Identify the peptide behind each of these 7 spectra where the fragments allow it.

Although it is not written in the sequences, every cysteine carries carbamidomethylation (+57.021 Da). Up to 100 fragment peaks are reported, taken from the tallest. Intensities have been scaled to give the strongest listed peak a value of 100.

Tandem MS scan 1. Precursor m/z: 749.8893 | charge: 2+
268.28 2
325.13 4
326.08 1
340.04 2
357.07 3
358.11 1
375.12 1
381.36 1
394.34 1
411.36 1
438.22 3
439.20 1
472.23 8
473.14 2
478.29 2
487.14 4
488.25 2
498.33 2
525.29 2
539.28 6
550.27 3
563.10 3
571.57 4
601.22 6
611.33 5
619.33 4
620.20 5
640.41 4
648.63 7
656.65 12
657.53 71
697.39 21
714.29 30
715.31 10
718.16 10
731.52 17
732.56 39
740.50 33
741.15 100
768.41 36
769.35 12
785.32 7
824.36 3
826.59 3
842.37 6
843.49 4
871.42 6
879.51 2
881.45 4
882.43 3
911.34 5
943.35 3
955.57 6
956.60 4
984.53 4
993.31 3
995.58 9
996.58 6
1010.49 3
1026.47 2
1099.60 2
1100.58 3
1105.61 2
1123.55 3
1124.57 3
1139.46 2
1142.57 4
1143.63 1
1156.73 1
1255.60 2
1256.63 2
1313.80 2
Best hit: QDLM(+15.99)NIAGTTLSSK(+4.03), 99%
Labelled peaks: y3 at 325.13, b3 at 357.07, y4 at 438.22, b4-NH3 at 487.14, y10++ at 498.33, y5 at 539.28, b5-NH3 at 601.22, y6 at 640.41, y7 at 697.39, b6-NH3 at 714.29, b6-NH3 M+1 at 715.31, b6 at 731.52, precursor-H2O++ at 741.15, y8 at 768.41, y8 M+1 at 769.35, b7-NH3 at 785.32, b8-NH3 at 842.37, y9 at 881.45, y9 M+1 at 882.43, b9-NH3 at 943.35, y10 at 995.58, y10 M+1 at 996.58, y11-H2O at 1124.57, y11 at 1142.57, y11 M+1 at 1143.63, y12 at 1255.60, y12 M+1 at 1256.63

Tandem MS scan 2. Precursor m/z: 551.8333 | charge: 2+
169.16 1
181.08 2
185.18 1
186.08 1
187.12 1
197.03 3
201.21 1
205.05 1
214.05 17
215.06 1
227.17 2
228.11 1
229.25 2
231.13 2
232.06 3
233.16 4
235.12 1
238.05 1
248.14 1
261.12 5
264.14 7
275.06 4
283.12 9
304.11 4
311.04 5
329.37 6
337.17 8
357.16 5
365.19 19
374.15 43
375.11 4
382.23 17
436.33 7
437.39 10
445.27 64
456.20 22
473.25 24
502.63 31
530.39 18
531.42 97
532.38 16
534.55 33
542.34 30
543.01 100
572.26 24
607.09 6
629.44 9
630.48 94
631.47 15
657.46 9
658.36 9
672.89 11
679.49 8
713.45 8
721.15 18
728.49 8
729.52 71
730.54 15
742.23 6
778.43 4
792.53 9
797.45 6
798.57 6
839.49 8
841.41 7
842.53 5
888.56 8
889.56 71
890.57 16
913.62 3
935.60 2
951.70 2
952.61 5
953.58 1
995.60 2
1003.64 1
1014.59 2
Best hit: VNCVVPGIIK(+4.03), 99%
Labelled peaks: b2-NH3 at 197.03, b2 at 214.05, y2 at 264.14, b3-NH3 at 357.16, y7++ at 365.19, b3 at 374.15, b3 M+1 at 375.11, y8++ or a4 at 445.27, b4-NH3 at 456.20, b4 at 473.25, y9++ at 502.63, y5 at 531.42, y5 M+1 at 532.38, precursor-H2O++ at 543.01, b5 at 572.26, y6 at 630.48, y6 M+1 at 631.47, y7 at 729.52, y7 M+1 at 730.54, b8 at 839.49, y8 at 889.56, y8 M+1 at 890.57, b9-NH3 at 935.60, b9 at 952.61, b9 M+1 at 953.58

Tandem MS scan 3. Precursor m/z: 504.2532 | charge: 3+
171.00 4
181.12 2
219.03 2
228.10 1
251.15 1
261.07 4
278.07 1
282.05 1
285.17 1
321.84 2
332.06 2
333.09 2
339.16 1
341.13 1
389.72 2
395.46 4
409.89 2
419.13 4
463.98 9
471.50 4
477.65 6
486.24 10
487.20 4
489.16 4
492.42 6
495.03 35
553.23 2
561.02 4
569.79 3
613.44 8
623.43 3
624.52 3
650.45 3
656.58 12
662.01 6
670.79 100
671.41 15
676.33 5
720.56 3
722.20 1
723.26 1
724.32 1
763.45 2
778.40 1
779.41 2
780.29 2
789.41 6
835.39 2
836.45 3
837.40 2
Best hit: AVDSSSM(+15.99)R(+6.02)EDLFK(+4.03), 50%
Labelled peaks: b2 at 171.00, y9++ at 569.79, y10++ at 613.44, y11++ at 670.79, b7-H2O at 676.33, y12++ at 720.56

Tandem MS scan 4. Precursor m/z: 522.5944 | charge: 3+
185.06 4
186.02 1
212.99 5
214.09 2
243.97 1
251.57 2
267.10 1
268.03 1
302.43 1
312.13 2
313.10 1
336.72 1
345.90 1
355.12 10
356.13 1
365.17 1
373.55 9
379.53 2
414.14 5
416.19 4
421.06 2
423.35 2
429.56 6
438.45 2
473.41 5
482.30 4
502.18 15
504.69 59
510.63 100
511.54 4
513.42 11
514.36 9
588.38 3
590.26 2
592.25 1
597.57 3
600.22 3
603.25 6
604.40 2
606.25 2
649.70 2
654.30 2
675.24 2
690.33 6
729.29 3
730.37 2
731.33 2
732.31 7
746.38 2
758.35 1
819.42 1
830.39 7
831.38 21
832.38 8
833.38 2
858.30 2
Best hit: EK(+4.03)DIQEESTFSSR(+6.02), 99%
Labelled peaks: y3 at 355.12, y3 M+1 at 356.13, b8++ at 482.30, y4 at 502.18, b5-H2O at 600.22, y5 at 603.25, y5 M+1 at 604.40, b10++ at 606.25, b11++ at 649.70, y6 at 690.33, b6-H2O at 729.29, b6-H2O M+1 at 730.37, b7-H2O at 858.30

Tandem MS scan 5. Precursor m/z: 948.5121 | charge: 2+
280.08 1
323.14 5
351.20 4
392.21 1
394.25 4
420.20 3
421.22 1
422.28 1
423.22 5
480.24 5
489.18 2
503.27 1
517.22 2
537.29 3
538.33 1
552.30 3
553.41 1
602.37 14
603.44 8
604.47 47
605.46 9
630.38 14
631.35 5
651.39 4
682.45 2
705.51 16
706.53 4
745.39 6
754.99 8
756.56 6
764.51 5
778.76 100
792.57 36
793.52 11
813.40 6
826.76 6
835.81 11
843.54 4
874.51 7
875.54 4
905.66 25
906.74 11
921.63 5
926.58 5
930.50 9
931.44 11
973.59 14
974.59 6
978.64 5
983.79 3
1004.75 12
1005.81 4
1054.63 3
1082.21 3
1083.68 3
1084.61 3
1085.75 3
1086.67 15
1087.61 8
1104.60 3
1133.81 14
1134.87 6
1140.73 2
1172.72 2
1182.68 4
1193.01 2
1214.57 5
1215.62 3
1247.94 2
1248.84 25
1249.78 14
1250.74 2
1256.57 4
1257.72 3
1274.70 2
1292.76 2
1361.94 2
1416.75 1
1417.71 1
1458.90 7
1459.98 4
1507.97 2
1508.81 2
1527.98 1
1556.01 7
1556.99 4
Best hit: EPNPPIDEVISTPGVVAR(+6.02), 99%
Labelled peaks: b3-H2O at 323.14, y3 at 351.20, b4-H2O at 420.20, y6 at 604.47, y6 M+1 at 605.46, b6-H2O at 630.38, y7 at 705.51, y7 M+1 at 706.53, b7-H2O at 745.39, y15++ at 778.76, y8 at 792.57, y8 M+1 at 793.52, y16++ at 835.81, b8-H2O at 874.51, y9 at 905.66, y9 M+1 at 906.74, b9-H2O at 973.59, y10 at 1004.75, y10 M+1 at 1005.81, b10-H2O at 1086.67, b10 at 1104.60, y11 at 1133.81, y11 M+1 at 1134.87, y12 at 1248.84, y12 M+1 at 1249.78, b12-H2O at 1274.70, b12 at 1292.76, y14 at 1458.90, y14 M+1 at 1459.98, y15 at 1556.01, y15 M+1 at 1556.99

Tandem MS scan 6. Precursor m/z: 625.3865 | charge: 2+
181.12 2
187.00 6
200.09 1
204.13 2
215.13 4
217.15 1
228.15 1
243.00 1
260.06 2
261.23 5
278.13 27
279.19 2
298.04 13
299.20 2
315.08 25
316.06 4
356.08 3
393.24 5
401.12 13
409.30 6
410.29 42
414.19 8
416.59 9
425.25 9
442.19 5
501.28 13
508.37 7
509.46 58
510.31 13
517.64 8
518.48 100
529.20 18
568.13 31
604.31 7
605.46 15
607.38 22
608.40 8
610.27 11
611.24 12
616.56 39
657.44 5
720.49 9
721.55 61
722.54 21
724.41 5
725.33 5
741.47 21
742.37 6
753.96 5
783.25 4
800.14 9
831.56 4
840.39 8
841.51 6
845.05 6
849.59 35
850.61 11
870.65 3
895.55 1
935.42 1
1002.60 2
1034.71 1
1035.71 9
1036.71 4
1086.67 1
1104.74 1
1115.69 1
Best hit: DVWQVIVK(+4.03)PR(+6.02), 99%
Labelled peaks: y1 at 181.12, a2 at 187.00, b2 at 215.13, y2-NH3 at 261.23, y2 at 278.13, y3-NH3 at 393.24, b3 at 401.12, y3 at 410.29, y7++ at 425.25, a4 at 501.28, y4 at 509.46, y4 M+1 at 510.31, y8++ at 518.48, b4 at 529.20, y9++ at 568.13, y5-NH3 at 605.46, b5-H2O at 610.27, b5-NH3 at 611.24, precursor-H2O++ at 616.56, y6 at 721.55, y6 M+1 at 722.54, b6-NH3 at 724.41, b6 at 741.47, b6 M+1 at 742.37, y7-H2O at 831.56, b7 at 840.39, y7 at 849.59, y7 M+1 at 850.61, y8 at 1035.71, y8 M+1 at 1036.71

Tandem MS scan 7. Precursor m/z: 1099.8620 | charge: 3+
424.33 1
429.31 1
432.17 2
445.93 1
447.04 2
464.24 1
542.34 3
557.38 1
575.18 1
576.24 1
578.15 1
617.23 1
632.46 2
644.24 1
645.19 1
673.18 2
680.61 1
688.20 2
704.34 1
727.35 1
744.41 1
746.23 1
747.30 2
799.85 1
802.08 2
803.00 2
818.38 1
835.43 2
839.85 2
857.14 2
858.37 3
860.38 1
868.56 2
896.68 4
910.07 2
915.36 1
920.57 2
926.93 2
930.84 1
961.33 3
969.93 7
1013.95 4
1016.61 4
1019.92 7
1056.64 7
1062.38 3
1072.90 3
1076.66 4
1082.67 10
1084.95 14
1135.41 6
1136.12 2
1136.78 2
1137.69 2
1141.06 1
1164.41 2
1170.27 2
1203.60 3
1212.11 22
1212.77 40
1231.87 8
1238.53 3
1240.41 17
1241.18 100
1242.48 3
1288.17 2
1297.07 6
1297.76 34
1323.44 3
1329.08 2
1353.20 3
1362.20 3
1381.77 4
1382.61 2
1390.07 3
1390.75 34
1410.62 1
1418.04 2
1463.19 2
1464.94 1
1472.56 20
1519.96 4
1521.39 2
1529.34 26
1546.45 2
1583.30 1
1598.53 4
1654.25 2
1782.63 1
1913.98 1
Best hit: LQNYGELGPGTTGASSSGAGLHWGGPTQSSAYGK(+4.03), 90%
Labelled peaks: b8-NH3 at 858.37, y20++ at 969.93, y11 at 1056.64, y33+++ at 1062.38, y23++ at 1084.95, y24++ at 1135.41, y26++ at 1212.11, b12 or y27-H2O++ at 1231.87, y27++ at 1240.41, y28-H2O++ at 1288.17, y32-H2O++ at 1519.96

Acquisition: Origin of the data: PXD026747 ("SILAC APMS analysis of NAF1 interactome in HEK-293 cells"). The sample was prepared from Homo sapiens. The protein sample was treated with trypsin for digestion. The data come from LTQ Orbitrap Elite. Fragment tolerance: 0.5 m/z.